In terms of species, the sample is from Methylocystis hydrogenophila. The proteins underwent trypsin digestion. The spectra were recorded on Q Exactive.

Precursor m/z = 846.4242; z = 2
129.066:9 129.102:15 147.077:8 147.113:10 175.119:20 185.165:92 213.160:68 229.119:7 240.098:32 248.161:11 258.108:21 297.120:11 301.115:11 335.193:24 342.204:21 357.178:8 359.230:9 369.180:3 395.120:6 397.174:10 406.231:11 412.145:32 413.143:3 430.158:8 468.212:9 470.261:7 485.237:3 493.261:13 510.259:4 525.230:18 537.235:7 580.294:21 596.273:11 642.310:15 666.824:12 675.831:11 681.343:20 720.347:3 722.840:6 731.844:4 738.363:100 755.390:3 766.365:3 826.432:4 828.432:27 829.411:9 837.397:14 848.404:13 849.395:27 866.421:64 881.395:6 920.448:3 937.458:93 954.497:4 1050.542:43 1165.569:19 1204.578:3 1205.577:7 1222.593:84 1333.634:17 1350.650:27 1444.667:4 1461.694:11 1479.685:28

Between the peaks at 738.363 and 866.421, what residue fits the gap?
gap=128.058; residue=glutamine (Q); residue mass=128.059

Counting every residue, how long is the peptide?
The peptide is 17 residues long.

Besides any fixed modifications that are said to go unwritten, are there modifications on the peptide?
No, none to report.

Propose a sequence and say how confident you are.
LVEQGDLAQGTSSASTK
Match probability: 99%

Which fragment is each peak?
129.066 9 ?
129.102 15 y1-H2O
147.077 8 ?
147.113 10 y1
175.119 20 ?
185.165 92 a2
213.160 68 b2
229.119 7 VE internal
240.098 32 EQ-H2O internal
248.161 11 y2
258.108 21 EQ internal
297.120 11 ?
301.115 11 QGD internal
335.193 24 y3
342.204 21 b3
357.178 8 VEQ internal
359.230 9 ?
369.180 3 ?
395.120 6 ?
397.174 10 ?
406.231 11 y4
412.145 32 ?
413.143 3 ?
430.158 8 EQGD internal
468.212 9 ?
470.261 7 b4
485.237 3 ?
493.261 13 y5
510.259 4 b5-NH3
525.230 18 ?
537.235 7 ?
580.294 21 y6
596.273 11 ?
642.310 15 b6
666.824 12 y14-H2O++
675.831 11 y14++
681.343 20 y7
720.347 3 y8-H2O
722.840 6 ?
731.844 4 y15-NH3++
738.363 100 y8
755.390 3 b7
766.365 3 ?
826.432 4 b8
828.432 27 ?
829.411 9 ?
837.397 14 ?
848.404 13 y9-H2O
849.395 27 y9-NH3
866.421 64 y9
881.395 6 ?
920.448 3 ?
937.458 93 y10
954.497 4 b9
1050.542 43 y11
1165.569 19 y12
1204.578 3 y13-H2O
1205.577 7 ?
1222.593 84 y13
1333.634 17 y14-NH3
1350.650 27 y14
1444.667 4 ?
1461.694 11 y15-H2O
1479.685 28 y15